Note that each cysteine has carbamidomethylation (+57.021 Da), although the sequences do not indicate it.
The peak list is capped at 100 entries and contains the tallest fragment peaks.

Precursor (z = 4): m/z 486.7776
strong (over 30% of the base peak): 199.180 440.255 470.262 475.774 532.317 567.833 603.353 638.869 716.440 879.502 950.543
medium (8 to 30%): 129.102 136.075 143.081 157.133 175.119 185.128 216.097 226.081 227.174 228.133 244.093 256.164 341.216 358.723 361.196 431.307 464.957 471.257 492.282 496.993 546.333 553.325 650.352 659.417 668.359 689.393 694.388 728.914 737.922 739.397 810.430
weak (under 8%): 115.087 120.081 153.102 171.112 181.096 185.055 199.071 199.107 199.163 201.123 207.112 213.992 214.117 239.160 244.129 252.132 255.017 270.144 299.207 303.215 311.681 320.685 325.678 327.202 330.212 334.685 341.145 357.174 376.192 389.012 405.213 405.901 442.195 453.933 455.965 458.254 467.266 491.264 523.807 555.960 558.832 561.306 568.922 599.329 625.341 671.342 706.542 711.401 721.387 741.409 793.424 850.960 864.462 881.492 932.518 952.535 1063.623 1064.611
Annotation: 431.307 y4 | 546.333 y5 | 659.417 y6 | 330.212 y6^2 | 716.440 y7 | 358.723 y7^2 | 879.502 y8 | 440.255 y8^2 | 950.543 y9 | 475.774 y9^2 | 1063.623 y10 | 532.317 y10^2 | 567.833 y11^2 | 603.353 y12^2 | 638.869 y13^2 | 689.393 y14^2 | 737.922 y15^2 | 492.282 y15^3 | 227.174 b2 | 341.216 b3 | 470.262 b4 | 668.359 b6 | 739.397 b7 | 810.430 b8 | 881.492 b9 | 932.518 y9-H2O | 467.266 y9-NH3^2 | 523.807 y10-NH3^2 | 558.832 y11-H2O^2 | 728.914 y15-H2O^2 | 850.960 y17-NH3^2 | 650.352 b6-H2O | 721.387 b7-H2O | 793.424 b8-NH3 | 864.462 b9-NH3 | 199.180 a2 | 115.087 AA-CO internal | 143.081 AA internal | 181.096 PT-H2O internal | 199.107 PT internal | 244.093 NE internal | 244.129 DK internal | 442.195 NEPT internal | 136.075 imm Y
Putative peptide: IINEPTAAAIAYGLDKKVG, highly likely
Elemental formula: C88H146N22O27; Share of listed intensity explained: 71%; Bond coverage: 14 of 18; Protein's organism: Homo sapiens

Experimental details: The sample comes from Homo sapiens. Fragmentation = HCD.